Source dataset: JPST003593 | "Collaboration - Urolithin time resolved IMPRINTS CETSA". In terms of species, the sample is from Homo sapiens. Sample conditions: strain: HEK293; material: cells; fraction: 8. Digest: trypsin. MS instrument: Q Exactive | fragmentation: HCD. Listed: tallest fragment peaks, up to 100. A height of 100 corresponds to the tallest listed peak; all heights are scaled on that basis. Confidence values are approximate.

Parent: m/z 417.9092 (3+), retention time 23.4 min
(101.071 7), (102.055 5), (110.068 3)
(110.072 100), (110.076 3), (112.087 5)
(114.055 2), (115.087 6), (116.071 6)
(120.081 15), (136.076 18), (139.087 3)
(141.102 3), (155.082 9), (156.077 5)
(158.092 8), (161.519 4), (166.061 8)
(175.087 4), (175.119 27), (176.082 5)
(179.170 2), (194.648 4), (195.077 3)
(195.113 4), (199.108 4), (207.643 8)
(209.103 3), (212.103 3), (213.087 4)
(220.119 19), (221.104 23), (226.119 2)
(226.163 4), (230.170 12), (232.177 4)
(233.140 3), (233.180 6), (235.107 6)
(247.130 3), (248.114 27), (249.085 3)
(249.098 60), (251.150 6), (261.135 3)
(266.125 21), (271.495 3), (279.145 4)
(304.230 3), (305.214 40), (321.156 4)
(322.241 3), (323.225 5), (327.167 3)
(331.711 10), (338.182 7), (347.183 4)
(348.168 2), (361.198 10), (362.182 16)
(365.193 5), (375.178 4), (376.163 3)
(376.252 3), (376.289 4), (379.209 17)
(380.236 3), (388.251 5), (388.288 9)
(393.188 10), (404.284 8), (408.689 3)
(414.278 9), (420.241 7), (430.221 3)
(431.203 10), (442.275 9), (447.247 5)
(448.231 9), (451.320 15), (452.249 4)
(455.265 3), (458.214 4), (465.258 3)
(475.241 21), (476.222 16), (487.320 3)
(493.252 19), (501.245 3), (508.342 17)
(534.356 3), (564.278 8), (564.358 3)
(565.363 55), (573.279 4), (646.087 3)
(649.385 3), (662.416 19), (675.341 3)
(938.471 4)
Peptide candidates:
#1 QHLNPPGGK(tmtpro): 0.99
PTMs: a TMTpro tag on K9
Molecular formula: C49[13C]7H91N15[15N]2O15
Theoretical neutral mass: 1250.7056 Da
Error: +0.1 ppm
Explained intensity: 55%
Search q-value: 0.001
Protein: Jupiter microtubule associated homolog 2 (JPT2, Q9H910)
Protein positions: 82-90
Organism: Homo sapiens
Order not fixed by the main ion series: Q1-H2
Assignments: 451.32 is y1+, 226.16 is y1++, 508.34 is y2+, 565.36 is y3+, 662.42 is y4+, 331.71 is y4++, 380.24 is y5++, 266.13 is b2+, 379.21 is b3+, 493.25 is b4+, 247.13 is b4++, 248.11 is b2-H2O+, 249.10 is b2-NH3+, 361.20 is b3-H2O+, 362.18 is b3-NH3+, 475.24 is b4-H2O+, 476.22 is b4-NH3+, 573.28 is b5-NH3+, 101.07 is a1+, 465.26 is a4+, 155.08 is PG internal, 195.11 is PP internal, 212.10 is NP internal, 251.15 is HL internal, 365.19 is HLN internal, 110.07 is imm. H, 305.21 is whole tag